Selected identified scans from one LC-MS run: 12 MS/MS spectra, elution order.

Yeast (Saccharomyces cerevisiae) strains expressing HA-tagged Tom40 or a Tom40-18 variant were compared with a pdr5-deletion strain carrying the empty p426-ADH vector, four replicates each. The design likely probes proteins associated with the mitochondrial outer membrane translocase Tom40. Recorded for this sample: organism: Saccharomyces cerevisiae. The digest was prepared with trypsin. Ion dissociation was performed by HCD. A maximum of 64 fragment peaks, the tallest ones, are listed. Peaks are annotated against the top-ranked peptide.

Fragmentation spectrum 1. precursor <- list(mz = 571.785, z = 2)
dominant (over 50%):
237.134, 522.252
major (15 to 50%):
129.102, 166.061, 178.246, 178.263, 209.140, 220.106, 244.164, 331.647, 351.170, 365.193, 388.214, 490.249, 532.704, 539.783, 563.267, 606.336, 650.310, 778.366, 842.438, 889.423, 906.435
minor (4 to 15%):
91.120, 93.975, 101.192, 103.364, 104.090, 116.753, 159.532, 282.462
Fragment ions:
351.170: y3
650.310: y6
778.366: y7
906.435: y8
522.252: y9 2+
237.134: b2
365.193: b3
606.336: b5
129.102: y1-H2O
842.438: y8-CH4SO
490.249: y9-CH4SO 2+
209.140: a2
539.783: precursor-CH4SO 2+
563.267: precursor-NH3 2+
Peptide: VHQQIADM[+15.9949]GK, 99%
Explained intensity: 62%; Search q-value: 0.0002

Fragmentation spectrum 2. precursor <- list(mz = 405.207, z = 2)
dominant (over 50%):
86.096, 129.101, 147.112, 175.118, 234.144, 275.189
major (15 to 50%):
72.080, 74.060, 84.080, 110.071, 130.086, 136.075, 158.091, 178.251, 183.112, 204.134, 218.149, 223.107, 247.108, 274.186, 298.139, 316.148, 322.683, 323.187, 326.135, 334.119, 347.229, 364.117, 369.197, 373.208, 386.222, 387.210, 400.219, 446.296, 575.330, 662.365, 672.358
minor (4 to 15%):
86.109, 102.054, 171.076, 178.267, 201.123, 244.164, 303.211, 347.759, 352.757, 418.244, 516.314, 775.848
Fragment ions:
147.112: y1
234.144: y2
347.229: y3
446.296: y4
575.330: y5
662.365: y6
364.117: b3
129.101: y1-H2O
130.086: y1-NH3
322.683: y6-H2O 2+
171.076: b2-CH4SO
373.208: precursor-CH4SO 2+
298.139: internal-SEV-H2O
316.148: internal-SEV
72.080: immonium V
84.080: immonium K-NH3
86.096: immonium L/I
102.054: immonium E
Peptide: M[+15.9949]SEVISK, 99%
Explained intensity: 46%; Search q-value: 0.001

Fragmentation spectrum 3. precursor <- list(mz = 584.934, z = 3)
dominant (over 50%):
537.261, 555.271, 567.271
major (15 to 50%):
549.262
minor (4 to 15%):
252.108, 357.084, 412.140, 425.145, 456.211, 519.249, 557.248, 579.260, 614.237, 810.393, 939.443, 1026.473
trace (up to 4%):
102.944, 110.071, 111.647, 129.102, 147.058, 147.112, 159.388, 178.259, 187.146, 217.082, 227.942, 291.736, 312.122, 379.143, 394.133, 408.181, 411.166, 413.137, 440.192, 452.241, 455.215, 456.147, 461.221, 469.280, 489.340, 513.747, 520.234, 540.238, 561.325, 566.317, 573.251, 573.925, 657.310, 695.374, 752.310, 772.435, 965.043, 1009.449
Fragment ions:
147.112: y1
695.374: y5
810.393: y6
939.443: y7
1026.473: y8
513.747: y8 2+
657.310: y10 2+
252.108: b2
440.192: b4
614.237: b5
129.102: y1-H2O
461.221: y7-H2O 2+
1009.449: y8-NH3
579.260: precursor-NH3 3+
110.071: immonium H
Peptide: NHTSC[+71.0371]ISEDEKYQK, 90%

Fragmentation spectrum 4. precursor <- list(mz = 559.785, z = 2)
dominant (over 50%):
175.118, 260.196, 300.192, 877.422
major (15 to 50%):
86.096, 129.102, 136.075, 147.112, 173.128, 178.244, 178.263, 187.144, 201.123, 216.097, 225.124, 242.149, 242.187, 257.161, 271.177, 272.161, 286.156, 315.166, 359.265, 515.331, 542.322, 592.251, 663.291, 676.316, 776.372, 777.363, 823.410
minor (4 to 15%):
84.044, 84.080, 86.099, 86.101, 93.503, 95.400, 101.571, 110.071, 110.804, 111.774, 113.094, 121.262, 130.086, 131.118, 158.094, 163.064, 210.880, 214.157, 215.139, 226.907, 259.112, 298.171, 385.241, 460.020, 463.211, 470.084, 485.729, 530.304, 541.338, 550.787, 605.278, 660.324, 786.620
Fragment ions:
175.118: y1
463.211: y3
592.251: y4
663.291: y5
776.372: y6
877.422: y7
242.149: b2
158.094: y1-NH3
225.124: b2-NH3
214.157: a2
550.787: precursor-H2O 2+
84.044: immonium E-H2O
86.096: immonium L/I
Peptide: LQTLAENC[+71.0371]R, 90%

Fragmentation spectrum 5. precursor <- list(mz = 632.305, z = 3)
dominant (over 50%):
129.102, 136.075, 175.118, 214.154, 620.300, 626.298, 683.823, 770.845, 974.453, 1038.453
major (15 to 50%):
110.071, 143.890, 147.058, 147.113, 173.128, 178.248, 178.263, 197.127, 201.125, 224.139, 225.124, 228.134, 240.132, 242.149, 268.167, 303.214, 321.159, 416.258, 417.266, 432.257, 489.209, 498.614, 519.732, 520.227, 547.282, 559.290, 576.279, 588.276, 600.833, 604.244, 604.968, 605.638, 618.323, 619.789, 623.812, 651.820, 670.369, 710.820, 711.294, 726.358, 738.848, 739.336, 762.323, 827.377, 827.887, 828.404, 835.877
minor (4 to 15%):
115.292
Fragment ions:
175.118: y1
432.257: y3
547.282: y4
618.323: y5
1038.453: y9
519.732: y9 2+
576.279: y10 2+
619.789: y11 2+
683.823: y13 2+
770.845: y14 2+
827.377: y15 2+
242.149: b2
974.453: y9-CH4SO
651.820: y13-CH4SO 2+
762.323: y14-NH3 2+
224.139: b2-H2O
225.124: b2-NH3
726.358: b7-H2O
214.154: a2
626.298: precursor-H2O 3+
Peptide: QLLC[+71.0371]GASIGTM[+15.9949]DADKER, 90%

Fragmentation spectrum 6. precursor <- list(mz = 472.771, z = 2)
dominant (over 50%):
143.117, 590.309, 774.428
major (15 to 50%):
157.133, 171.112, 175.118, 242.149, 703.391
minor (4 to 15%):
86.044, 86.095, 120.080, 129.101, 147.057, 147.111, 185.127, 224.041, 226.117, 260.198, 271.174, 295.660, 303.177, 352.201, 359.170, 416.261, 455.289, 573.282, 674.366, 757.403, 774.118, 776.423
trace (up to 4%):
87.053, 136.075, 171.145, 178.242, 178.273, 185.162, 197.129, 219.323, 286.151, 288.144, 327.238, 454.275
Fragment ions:
175.118: y1
303.177: y2
416.261: y3
590.309: y4
295.660: y4 2+
703.391: y5
352.201: y5 2+
774.428: y6
171.112: b2
242.149: b3
286.151: y2-NH3
573.282: y4-NH3
757.403: y6-NH3
143.117: a2
157.133: internal-AI-CO
185.127: internal-AI
86.095: immonium L/I
Peptide: AVAIC[+71.0371]LQR, 90%

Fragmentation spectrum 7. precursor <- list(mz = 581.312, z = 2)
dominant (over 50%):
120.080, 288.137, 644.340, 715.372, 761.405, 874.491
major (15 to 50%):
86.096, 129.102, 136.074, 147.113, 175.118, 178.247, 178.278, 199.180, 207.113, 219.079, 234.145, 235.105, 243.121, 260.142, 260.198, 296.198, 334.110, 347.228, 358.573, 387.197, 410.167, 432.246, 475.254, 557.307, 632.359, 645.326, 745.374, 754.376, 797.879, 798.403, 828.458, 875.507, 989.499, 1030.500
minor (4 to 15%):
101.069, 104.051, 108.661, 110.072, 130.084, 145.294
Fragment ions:
147.113: y1
234.145: y2
432.246: y4
632.359: y6
761.405: y7
874.491: y8
288.137: b2
129.102: y1-H2O
260.142: a2
86.096: immonium L/I
Peptide: LC[+71.0371]IEVTPTSK, 90%

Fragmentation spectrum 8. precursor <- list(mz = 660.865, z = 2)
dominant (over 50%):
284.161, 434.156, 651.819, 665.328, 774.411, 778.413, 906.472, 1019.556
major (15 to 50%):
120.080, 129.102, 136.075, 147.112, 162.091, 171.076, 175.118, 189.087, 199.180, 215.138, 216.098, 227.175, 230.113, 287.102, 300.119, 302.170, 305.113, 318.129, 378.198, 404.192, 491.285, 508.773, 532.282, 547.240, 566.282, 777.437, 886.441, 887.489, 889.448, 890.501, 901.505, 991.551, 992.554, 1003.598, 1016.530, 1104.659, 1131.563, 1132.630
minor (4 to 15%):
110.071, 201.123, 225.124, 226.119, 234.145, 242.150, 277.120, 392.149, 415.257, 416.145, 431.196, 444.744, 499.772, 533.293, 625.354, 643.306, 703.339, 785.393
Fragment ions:
147.112: y1
234.145: y2
378.198: y4
491.285: y5
665.328: y6
778.413: y7
906.472: y8
1019.556: y9
1132.630: y10
189.087: b2
302.170: b3
415.257: b4
129.102: y1-H2O
889.448: y8-NH3
171.076: b2-H2O
284.161: b3-H2O
Peptide: STLIQIC[+71.0371]IGSSK, 90%

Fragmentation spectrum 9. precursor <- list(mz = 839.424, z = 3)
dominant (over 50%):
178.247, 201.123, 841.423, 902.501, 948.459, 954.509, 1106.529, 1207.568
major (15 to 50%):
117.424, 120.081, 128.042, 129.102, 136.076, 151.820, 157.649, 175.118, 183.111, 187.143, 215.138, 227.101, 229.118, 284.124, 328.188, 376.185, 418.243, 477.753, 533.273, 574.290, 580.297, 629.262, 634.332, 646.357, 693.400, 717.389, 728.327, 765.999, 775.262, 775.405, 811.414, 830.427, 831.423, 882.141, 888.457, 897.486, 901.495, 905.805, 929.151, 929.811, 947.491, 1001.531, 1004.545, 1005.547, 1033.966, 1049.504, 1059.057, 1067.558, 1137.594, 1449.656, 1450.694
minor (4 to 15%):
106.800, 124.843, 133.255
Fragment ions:
175.118: y1
418.243: y4
533.273: y5
646.357: y6
717.389: y7
948.459: y9
1049.504: y10
1106.529: y11
1207.568: y12
1449.656: y16
629.262: b5
728.327: b6
841.423: b7
954.509: b8
477.753: b8 2+
328.188: internal-DVL
120.081: immonium F
Peptide: THQFDVLIIGGGATGTGC[+71.0371]ALDAATR, 90%

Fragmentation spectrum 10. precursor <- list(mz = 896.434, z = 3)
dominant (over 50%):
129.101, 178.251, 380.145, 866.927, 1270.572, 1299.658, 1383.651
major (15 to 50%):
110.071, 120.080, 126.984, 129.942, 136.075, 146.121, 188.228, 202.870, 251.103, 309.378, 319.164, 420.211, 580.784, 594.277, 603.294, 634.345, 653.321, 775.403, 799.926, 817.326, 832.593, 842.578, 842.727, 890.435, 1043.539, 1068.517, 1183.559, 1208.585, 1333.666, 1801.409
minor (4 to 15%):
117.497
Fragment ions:
319.164: y3
420.211: y4
634.345: y6
1183.559: y11
1270.572: y12
1383.651: y13
1068.517: b9
603.294: b10 2+
129.101: y1-H2O
594.277: b10-H2O 2+
890.435: precursor-H2O 3+
380.145: internal-DTY
110.071: immonium H
120.080: immonium F
136.075: immonium Y
Peptide: EGKDTYVQFHVLSDTGFETLTGDK, 90%
Explained intensity: 46%; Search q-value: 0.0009

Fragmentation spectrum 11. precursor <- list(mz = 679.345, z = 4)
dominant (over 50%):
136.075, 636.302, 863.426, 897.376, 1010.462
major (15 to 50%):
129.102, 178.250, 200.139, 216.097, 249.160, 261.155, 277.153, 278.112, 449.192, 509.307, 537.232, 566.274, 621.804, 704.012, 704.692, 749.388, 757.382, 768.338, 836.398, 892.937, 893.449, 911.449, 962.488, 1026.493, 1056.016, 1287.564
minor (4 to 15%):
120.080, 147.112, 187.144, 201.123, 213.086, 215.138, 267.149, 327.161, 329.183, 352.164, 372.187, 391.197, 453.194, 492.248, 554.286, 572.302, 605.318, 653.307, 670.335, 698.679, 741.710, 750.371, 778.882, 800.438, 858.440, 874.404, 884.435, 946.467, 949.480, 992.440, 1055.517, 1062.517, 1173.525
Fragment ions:
621.804: y11 2+
778.882: y14 2+
836.398: y15 2+
892.937: y16 2+
949.480: y17 2+
1055.517: y19 2+
704.012: y19 3+
741.710: y20 3+
216.097: b2
329.183: b3
492.248: b4
884.435: y16-NH3 2+
391.197: internal-NLY
136.075: immonium Y
1056.016: y19 2+ isotope
Peptide: TNLYIPDILDNSISAGC[+71.0371]GKDHLQR, 90%

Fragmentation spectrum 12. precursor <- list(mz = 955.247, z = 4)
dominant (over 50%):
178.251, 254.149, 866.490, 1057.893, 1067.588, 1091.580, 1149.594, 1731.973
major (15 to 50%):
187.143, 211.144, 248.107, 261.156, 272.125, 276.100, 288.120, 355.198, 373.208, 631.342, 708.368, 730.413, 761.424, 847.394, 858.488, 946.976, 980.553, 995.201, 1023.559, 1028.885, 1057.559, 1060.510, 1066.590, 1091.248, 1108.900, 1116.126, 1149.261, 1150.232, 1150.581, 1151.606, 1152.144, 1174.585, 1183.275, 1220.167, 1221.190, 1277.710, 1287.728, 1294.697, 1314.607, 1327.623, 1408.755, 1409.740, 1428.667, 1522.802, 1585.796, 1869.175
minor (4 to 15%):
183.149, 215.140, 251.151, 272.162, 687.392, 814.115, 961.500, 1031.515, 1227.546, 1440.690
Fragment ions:
261.156: y2
631.342: y5
730.413: y6
980.553: y8
1067.588: y9
1408.755: y12
761.424: y13 2+
1731.973: y15
866.490: y15 2+
1066.590: y19 2+
1116.126: y20 2+
1220.167: y22 2+
1057.559: y29 3+
1091.248: y30 3+
1149.261: y31 3+
272.162: b3
373.208: b4
254.149: b3-H2O
355.198: b4-H2O
1585.796: b30-NH3 2+
183.149: internal-IP-CO
187.143: internal-LT-CO
211.144: internal-IP
215.140: internal-LT
248.107: internal-TC[+71.0371]-CO
251.151: internal-IH
276.100: internal-TC[+71.0371]
288.120: internal-SEA
1057.893: y29 3+ isotope
1091.580: y30 3+ isotope
1149.594: y31 3+ isotope
Peptide: ASLTC[+71.0371]TSTTEAEIHAVSEAIPLLNNLSHLVQELNK, 90%